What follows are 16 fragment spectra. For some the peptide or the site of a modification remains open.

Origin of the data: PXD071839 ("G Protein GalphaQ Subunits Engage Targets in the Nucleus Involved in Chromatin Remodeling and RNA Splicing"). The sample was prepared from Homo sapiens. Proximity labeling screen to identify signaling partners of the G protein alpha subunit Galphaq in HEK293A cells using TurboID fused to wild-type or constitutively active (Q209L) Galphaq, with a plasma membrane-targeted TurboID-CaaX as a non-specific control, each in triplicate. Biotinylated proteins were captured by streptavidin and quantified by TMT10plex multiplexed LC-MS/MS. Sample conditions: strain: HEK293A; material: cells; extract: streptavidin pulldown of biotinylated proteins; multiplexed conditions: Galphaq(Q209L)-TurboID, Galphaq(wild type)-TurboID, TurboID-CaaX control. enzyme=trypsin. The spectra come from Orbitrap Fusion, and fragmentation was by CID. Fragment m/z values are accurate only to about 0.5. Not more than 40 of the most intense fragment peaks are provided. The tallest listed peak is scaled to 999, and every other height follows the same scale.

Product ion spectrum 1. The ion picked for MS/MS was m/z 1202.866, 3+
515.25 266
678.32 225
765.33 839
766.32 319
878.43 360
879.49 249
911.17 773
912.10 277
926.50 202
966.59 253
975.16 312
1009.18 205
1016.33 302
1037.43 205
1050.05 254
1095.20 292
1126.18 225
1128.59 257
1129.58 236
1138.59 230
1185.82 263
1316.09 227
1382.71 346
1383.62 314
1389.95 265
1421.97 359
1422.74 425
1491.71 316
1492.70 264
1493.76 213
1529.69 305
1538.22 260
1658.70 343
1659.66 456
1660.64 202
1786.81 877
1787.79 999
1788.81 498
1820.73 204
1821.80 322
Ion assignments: y4 (515.25), y5 (678.32), y6 (765.33), y6 13C (766.32), y7 or b5 (878.43), y15++ (911.17), y16++ (975.16), y9 (1128.59), b7 (1138.59), b9 (1382.71), b9 13C (1383.62), b21++ (1421.97), y23++ (1422.74), y12 (1491.71), y12 13C (1492.70), b10 (1529.69), b11 (1658.70), b12 (1786.81), b12 13C (1787.79), y15 (1820.73)
Possible sequences: {"(tmtpro)-VEETDMEDEFEQPTMSFESYLSYDQPR": "near certain"}

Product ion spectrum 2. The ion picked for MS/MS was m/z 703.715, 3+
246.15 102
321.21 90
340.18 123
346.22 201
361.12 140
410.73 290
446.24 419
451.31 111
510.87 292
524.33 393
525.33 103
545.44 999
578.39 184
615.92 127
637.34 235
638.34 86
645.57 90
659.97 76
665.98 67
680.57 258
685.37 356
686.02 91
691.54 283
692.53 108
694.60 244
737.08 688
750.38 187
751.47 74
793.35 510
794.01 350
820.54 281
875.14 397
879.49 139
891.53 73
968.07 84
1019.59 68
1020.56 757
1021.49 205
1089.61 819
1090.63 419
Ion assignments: y2 (246.15), b3++ (346.22), y3 (361.12), b4++ (410.73), b5++ (446.24), b6++ (510.87), y4 (524.33), y4 13C (525.33), y9++ (545.44), b2 (578.39), b8++ (615.92), y5 (637.34), y5 13C (638.34), y11++ (645.57), b9++ (680.57), b3 (691.54), b3 13C (692.53), b10++ (737.08), y6 (750.38), y6 13C (751.47), b11++ (793.35), b4 (820.54), b12++ (875.14), y7 (879.49), b5 (891.53), b14++ (968.07), b6 (1020.56), b6 13C (1021.49), y9 (1089.61), y9 13C (1090.63)
Possible sequences: {"(tmtpro)-C(cam)IIEAEPLEIIYDAR": "near certain"}

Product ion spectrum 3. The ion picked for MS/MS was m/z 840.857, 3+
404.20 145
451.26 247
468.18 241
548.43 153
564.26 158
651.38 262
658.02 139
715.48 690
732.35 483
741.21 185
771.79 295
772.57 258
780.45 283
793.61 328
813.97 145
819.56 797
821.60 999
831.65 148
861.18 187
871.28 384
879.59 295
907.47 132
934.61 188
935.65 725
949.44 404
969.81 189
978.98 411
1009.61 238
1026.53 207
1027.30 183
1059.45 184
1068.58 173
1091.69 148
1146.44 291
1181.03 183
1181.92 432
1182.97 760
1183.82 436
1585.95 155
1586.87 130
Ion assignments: b1 (404.20), y1 (451.26), b3++ (468.18), y2 (564.26), y3 (651.38), b7++ (658.02), b8++ (715.48), b9++ (771.79), y4 (780.45), y12++ (793.61), b10++ (821.60), b11++ (871.28), y5 (879.59), b3 or b12++ (935.65), b13++ (978.98), y13++ (1009.61), b14-H2O++ (1026.53), y14++ (1059.45), y7 (1091.69), y12 (1585.95), y12 13C (1586.87)
Possible sequences: {"(tmtpro)-VVK(tmtpro)PPGQDLVVESLK(tmtpro)": "near certain"}

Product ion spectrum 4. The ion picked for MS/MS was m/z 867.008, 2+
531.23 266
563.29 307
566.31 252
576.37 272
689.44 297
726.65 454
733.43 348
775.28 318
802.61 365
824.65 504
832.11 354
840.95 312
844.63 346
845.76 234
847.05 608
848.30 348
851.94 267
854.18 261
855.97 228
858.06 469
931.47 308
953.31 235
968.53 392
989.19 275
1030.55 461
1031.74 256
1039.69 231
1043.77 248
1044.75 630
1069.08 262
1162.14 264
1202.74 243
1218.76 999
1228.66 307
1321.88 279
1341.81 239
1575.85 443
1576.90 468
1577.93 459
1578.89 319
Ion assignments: y4 (531.23), b3 (576.37), b4 (689.44), b5 (802.61), y7 (844.63), y7 13C (845.76), parent-H2O++ (858.06), y8 (931.47), y9 (1044.75), b9 (1202.74), y11 (1228.66), y12 (1341.81)
Possible sequences: {"(tmtpro)-SLAILSLAENEIR": "near certain"}

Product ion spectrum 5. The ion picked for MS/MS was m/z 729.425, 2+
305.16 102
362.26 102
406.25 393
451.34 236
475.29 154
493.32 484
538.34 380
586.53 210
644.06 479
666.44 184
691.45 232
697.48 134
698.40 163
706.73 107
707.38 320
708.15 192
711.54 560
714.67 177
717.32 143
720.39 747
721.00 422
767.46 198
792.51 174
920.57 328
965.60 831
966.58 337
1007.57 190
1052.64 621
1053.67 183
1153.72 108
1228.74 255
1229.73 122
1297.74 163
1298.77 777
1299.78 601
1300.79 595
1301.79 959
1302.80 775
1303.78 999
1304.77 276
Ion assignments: b1 (406.25), y1 (451.34), b2-H2O (475.29), b2 (493.32), y2 (538.34), y3 (666.44), b4 (691.45), parent-H2O++ (720.39), y4 (767.46), b5 (792.51), b6 (920.57), y6 (965.60), y6 13C (966.58), b7 (1007.57), y7 (1052.64), y7 13C (1053.67)
Possible sequences: {"(tmtpro)-TSPTTQSK(tmtpro)": "near certain"}

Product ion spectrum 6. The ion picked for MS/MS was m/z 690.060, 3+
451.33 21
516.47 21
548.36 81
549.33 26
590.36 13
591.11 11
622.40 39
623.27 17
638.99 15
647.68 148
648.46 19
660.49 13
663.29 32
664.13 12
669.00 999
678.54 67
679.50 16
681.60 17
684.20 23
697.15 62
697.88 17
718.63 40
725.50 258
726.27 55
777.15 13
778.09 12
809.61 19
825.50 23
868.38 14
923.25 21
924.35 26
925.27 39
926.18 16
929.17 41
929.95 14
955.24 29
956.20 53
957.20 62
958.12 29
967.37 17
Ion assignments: y1 (451.33), b3++ (516.47), b5++ (622.40), y3 (678.54), y3 13C (679.50), parent-H2O+++ (684.20), y4 (825.50)
Possible sequences: {"(tmtpro)-FK(tmtpro)M(ox)PDM(ox)NIK(tmtpro)": "very likely"}

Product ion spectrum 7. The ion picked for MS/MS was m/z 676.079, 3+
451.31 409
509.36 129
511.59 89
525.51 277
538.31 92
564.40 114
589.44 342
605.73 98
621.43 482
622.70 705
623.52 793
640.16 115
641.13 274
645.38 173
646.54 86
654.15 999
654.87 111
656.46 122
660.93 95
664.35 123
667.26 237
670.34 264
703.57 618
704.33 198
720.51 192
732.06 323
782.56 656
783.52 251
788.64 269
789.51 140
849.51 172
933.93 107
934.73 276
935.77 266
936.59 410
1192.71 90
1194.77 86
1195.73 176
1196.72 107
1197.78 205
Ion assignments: y1 (451.31), b7++ (525.51), y2 (564.40), b8++ (589.44), y3 (621.43), y9++ (622.70), b3 (645.38), b3 13C (646.54), b9++ (654.15), parent-H2O+++ (670.34), b10++ (703.57), y4 (720.51), b11++ (732.06), b4 (782.56), b4 13C (783.52), b12++ or y12-H2O++ (788.64), y5 (849.51), b6 (936.59)
Possible sequences: {"(tmtpro)-QVIHPGLQEVGLK(tmtpro)": "near certain"}

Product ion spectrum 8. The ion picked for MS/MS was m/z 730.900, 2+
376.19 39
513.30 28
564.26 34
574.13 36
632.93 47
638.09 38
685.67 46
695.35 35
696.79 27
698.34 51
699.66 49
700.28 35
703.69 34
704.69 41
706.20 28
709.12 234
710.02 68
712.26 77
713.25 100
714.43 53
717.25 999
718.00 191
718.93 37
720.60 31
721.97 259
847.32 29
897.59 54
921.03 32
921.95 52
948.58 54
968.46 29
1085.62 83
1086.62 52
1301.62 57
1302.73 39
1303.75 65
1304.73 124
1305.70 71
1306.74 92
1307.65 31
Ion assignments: b1 (376.19), b2 (513.30), y5 (564.26), parent-H2O++ (721.97), b6 (897.59), y9 (948.58), y10 (1085.62), y10 13C (1086.62)
Possible sequences: {"(tmtpro)-AHTVLAASC(cam)AR": "near certain"}

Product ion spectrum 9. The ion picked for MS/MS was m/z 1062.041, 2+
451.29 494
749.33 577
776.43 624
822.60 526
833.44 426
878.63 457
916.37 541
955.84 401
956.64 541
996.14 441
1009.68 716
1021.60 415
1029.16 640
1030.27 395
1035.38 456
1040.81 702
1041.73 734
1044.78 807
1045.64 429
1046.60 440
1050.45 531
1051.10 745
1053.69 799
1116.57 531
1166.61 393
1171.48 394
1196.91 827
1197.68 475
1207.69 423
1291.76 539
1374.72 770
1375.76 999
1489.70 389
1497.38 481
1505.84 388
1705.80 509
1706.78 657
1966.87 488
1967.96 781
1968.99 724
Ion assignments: b4 (749.33), b5 (878.63), y7 (916.37), y9 (1116.57), b8 (1207.69), y11 (1374.72), y12 (1489.70), y14 (1705.80), y14 13C (1706.78)
Possible sequences: {"(tmtpro)-LSEDEETVYNVFFAR": "very likely"}

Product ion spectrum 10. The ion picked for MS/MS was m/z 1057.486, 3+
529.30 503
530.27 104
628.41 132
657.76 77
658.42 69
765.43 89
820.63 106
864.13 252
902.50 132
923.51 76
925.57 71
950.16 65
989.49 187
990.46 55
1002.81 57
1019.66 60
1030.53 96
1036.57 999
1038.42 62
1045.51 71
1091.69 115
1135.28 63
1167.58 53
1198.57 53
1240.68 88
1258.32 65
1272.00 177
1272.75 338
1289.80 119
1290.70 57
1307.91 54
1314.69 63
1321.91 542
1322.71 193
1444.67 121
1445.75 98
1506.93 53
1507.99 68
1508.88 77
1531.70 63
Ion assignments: y4 (529.30), y4 13C (530.27), y5 (628.41), y11++ (657.76), y6 (765.43), y14++ (820.63), y15++ (864.13), b5 (902.50), y8 (923.51), y17++ (950.16), b6 (989.49), b6 13C (990.46), y9 (1038.42), y19++ (1091.69), y20++ (1135.28), y10 (1167.58), b20++ (1272.00), b8 (1272.75), y11 (1314.69), b21++ (1321.91), b10 (1444.67), b10 13C (1445.75), b11 (1531.70)
Possible sequences: {"(tmtpro)-MM(ox)YGVSPWGDSPIDFEDSAHVPC(cam)PR": "likely", "(tmtpro)-M(ox)MYGVSPWGDSPIDFEDSAHVPC(cam)PR": "long shot"}
Same sequence; the site is what is uncertain.

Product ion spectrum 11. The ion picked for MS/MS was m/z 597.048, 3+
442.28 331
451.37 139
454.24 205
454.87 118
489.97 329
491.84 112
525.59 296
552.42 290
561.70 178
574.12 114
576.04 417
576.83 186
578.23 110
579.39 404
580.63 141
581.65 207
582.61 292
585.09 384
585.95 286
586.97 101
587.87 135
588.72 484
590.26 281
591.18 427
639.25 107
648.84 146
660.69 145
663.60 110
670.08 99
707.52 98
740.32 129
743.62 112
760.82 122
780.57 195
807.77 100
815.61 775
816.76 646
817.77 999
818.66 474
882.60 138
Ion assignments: y1 (451.37), b4++ (489.97), b5++ (525.59), y2 (552.42), b6++ (576.04), parent-H2O+++ (591.18), y3 (639.25), b8++ (670.08), y4 (740.32), a2 (780.57), y6 (882.60)
Possible sequences: {"(tmtpro)-K(tmtpro)AVAATSTK(tmtpro)": "near certain"}

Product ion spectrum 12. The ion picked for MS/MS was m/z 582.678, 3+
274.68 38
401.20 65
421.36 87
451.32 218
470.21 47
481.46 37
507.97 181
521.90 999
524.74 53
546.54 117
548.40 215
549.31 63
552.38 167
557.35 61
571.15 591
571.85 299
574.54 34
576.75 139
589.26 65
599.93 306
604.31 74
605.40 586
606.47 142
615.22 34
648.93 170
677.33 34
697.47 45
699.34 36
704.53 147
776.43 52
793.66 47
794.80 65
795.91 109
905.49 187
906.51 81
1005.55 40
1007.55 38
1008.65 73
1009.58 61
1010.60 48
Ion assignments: y2++ (274.68), y5++ (421.36), y1 (451.32), b6++ (521.90), y2 (548.40), y2 13C (549.31), b7++ (571.15), parent-H2O+++ (576.75), b8++ (599.93), y3 (605.40), y3 13C (606.47), b3 (677.33), y4 (704.53), b4 (776.43), b5 (905.49), b5 13C (906.51)
Possible sequences: {"(tmtpro)-WSVVEHVGPK(tmtpro)": "near certain"}

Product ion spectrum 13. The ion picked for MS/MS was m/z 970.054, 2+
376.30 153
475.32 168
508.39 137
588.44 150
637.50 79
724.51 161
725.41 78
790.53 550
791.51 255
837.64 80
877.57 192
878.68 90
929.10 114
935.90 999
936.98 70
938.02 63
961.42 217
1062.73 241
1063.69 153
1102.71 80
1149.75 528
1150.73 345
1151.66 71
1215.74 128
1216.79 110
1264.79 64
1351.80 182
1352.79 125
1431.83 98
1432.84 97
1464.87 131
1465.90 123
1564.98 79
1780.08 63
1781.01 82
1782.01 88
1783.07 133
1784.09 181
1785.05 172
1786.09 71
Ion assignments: b1 (376.30), b2 (475.32), y2 (508.39), b3 (588.44), y3 (637.50), y4 (724.51), y4 13C (725.41), b5 (790.53), b5 13C (791.51), y5 (837.64), b6 (877.57), b6 13C (878.68), parent-H2O++ (961.42), y7 (1062.73), y7 13C (1063.69), b8 (1102.71), y8 (1149.75), y8 13C (1150.73), b9 (1215.74), b9 13C (1216.79), y9 (1264.79), y10 (1351.80), y10 13C (1352.79), b11 (1431.83), b11 13C (1432.84), y11 (1464.87), y11 13C (1465.90)
Possible sequences: {"(tmtpro)-AVLSDSPQLSEGK(tmtpro)": "near certain"}

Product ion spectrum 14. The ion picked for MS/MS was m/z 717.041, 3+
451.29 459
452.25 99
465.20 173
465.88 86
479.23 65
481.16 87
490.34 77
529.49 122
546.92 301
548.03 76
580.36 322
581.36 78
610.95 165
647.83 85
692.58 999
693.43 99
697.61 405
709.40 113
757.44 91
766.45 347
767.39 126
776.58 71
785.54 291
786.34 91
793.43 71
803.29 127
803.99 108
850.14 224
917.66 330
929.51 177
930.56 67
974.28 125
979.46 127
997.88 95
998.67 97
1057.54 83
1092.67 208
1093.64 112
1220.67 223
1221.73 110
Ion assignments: y1 (451.29), y1 13C (452.25), y5++ (465.20), b6++ (490.34), y6++ (529.49), b7++ (546.92), y2 (580.36), y2 13C (581.36), b8++ (610.95), b9++ (692.58), y3 (709.40), y4 (766.45), y4 13C (767.39), b11-H2O++ (776.58), b11++ (785.54), b5 (793.43), b12++ (850.14), y5 (929.51), y5 13C (930.56), b6 (979.46), y6 (1057.54), b7 (1092.67), b7 13C (1093.64), b8 (1220.67), b8 13C (1221.73)
Possible sequences: {"(tmtpro)-NESGTWIQYGEEK(tmtpro)": "near certain"}

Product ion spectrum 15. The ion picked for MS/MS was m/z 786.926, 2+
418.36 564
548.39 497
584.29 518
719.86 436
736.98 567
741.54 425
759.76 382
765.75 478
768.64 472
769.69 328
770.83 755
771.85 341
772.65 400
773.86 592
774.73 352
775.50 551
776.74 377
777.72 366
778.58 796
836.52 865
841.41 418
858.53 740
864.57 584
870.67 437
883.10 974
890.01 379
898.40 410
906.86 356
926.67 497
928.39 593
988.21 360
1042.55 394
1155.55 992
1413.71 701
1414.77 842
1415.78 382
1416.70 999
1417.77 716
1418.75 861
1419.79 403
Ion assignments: b1 (418.36), y6 (841.41), y7 (928.39), y8 (1042.55), y9 (1155.55)
Possible sequences: {"(tmtpro)-IINSYC(cam)VFPR": "very likely"}

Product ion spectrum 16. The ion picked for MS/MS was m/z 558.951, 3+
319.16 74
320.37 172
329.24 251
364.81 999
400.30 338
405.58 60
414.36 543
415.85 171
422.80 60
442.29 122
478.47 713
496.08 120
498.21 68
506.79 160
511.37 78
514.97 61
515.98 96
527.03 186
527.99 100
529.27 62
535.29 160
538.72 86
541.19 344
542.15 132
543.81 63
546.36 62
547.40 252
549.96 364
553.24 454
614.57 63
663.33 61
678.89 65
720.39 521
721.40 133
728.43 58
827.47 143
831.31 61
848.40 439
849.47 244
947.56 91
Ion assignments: y3 (319.16), b3++ (329.24), b4++ (364.81), a1 or b5++ (414.36), y8-H2O++ (415.85), b1 (442.29), b6++ (478.47), b7++ (506.79), b2-H2O (511.37), b2 (529.27), y5 (535.29), parent-H2O+++ (553.24), b9++ (614.57), y6 (663.33), b10++ (678.89), y7 (720.39), y7 13C (721.40), b4 (728.43), b5 (827.47), y8 (848.40), y8 13C (849.47), y9 (947.56)
Possible sequences: {"(tmtpro)-HSQAVQGQSEGSR": "near certain"}